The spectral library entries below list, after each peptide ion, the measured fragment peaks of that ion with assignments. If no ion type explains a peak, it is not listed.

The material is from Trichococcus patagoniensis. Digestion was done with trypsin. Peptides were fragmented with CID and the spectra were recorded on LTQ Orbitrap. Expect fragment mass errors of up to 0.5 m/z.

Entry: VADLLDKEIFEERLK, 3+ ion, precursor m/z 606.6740
369.3 (11) = b7-H2O^2, 512.1 (6) = b5, 573.5 (18) = y14^3, 596.6 (18) = y9^2, 653.8 (16) = y10^2, 701.9 (8) = b12^2, 710.2 (19) = y11^2, 767.3 (18) = y12^2,
779.8 (5) = b13^2, 824.6 (100) = y13^2, 836.5 (7) = b14^2, 859.5 (31) = y14^2, 884.2 (13) = b8, 917.4 (31) = y7-NH3, 997.3 (9) = b9
Estimated probability: 99%

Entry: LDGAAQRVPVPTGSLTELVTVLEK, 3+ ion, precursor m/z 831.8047
276.2 (11) = y2, 454.7 (7) = b9^2, 488.3 (6) = y4, 603.2 (5) = b12^2, 631.9 (9) = b13^2, 689.4 (16) = y19^3, 731.8 (26) = b15^2, 734.9 (24) = y14-H2O^2,
743.9 (100) = y14^2, 773.3 (21) = b16-H2O^2, 782.5 (44) = b16^2, 793.4 (14) = y15^2 or b8-H2O, 847.1 (9) = b17^2, 903.4 (6) = b18^2, 930.6 (26) = y8, 943.9 (21) = b19-H2O^2,
953.2 (12) = b19^2, 989.5 (6) = b10-H2O, 1003.4 (21) = b20^2, 1007.7 (82) = b10, 1031.6 (20) = y9, 1032.5 (15) = y9 13C, 1053.2 (23) = b21^2, 1095.6 (9) = y21-H2O^2,
1100.7 (10) = b22-H2O^2, 1486.7 (20) = y14, 1487.5 (13) = y14 13C
Estimated probability: 99%

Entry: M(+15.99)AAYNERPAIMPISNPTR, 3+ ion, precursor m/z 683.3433
290.1 (6) = b3, 392.7 (30) = y7^2, 453.0 (5) = b4, 458.4 (22) = y8^2, 487.1 (4) = y4, 510.6 (8) = b9^2, 567.7 (22) = b10^2, 574.3 (22) = y5,
575.4 (6) = y5 13C, 598.8 (5) = y11^2, 632.9 (87) = b11^2, 741.8 (11) = y13^2, 784.3 (73) = y7, 785.4 (22) = y7 13C, 798.5 (32) = y14^2, 838.4 (4) = b15^2,
879.8 (55) = y15^2, 915.8 (100) = y16^2, 937.2 (5) = b17^2, 950.8 (4) = y17^2, 1020.2 (6) = b9, 1133.3 (17) = b10, 1134.4 (9) = b10 13C, 1264.4 (30) = b11,
1265.2 (19) = b11 13C
Estimated probability: 99%

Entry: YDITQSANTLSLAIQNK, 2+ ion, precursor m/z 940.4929
389.1 (14) = y3, 502.0 (61) = y4, 573.3 (66) = y5, 604.1 (15) = b5-NH3, 686.4 (19) = y6, 760.9 (11) = b7-H2O, 773.3 (87) = y7, 801.2 (16) = y15^2,
893.1 (9) = b8, 931.1 (12) = prec-H2O^2, 987.2 (21) = y9, 1089.2 (39) = b10-H2O, 1090.4 (24) = b10-H2O 13C, 1101.3 (57) = y10, 1107.2 (35) = b10, 1172.5 (21) = y11,
1194.4 (11) = b11, 1259.4 (100) = y12, 1290.4 (12) = b12-NH3, 1360.4 (17) = b13-H2O, 1370.5 (9) = y13-NH3, 1378.3 (45) = b13, 1387.4 (28) = y13, 1619.4 (11) = b15,
1733.6 (13) = b16
Estimated probability: 99%

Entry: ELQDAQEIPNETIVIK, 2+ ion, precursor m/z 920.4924
467.8 (18) = b4-H2O, 485.9 (13) = b4, 538.9 (53) = b5-H2O, 556.9 (38) = b5, 685.0 (23) = b6, 796.1 (100) = b7-H2O, 798.2 (12) = y7-H2O, 799.3 (62) = y14^2,
913.2 (81) = y8, 1009.4 (17) = y9-NH3, 1155.4 (56) = y10, 1283.4 (62) = y11, 1368.5 (14) = b12, 1463.4 (11) = b13-H2O, 1481.4 (27) = b13, 1580.3 (49) = b14
Estimated probability: 99%

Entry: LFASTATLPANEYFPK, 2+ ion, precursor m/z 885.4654
331.8 (4) = b3, 591.0 (10) = b6, 692.1 (9) = b7, 719.7 (9) = y13^2, 755.3 (6) = y14^2, 787.2 (51) = b8-H2O, 955.2 (4) = b10-H2O, 965.2 (100) = y8,
1087.4 (2) = b11, 1179.3 (47) = y10, 1250.3 (11) = y11, 1526.4 (16) = b14
Estimated probability: 99%